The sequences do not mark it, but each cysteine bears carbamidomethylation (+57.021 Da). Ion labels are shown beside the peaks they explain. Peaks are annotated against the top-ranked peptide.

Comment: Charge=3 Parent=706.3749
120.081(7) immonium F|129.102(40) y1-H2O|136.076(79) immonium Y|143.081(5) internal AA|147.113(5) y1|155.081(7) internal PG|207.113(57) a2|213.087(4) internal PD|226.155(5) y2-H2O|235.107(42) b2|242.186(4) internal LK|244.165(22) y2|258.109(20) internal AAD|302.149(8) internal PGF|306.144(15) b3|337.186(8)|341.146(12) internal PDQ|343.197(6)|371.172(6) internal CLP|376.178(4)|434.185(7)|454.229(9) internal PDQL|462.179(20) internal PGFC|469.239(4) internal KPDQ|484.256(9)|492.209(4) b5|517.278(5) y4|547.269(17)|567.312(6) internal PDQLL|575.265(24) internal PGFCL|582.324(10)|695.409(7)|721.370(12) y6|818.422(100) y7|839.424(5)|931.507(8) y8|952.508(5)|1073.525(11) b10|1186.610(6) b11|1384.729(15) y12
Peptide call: YAAADLKPDQLLPGFCLPK (99%)
Modifications: only the fixed ones
Theoretical neutral mass: 2116.1027 Da
Precursor error: +0.1 ppm
Matched intensity: 88%
Bonds covered: 11 of 18
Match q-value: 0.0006
Observed mass: 2116.103 Da

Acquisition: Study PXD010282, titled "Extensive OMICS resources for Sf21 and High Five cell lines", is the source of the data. The study's record names Spodoptera frugiperda and Trichoplusia ni. Sample conditions: strain: Sf21; material: cells; extract: tryptic peptides, high pH reversed-phase prefractionated; method: MaxQuant Andromeda peak list, HCD FTMS. Peptides were generated by digestion with trypsin. Fragments with a clear isotope pattern were recalculated as singly charged ions.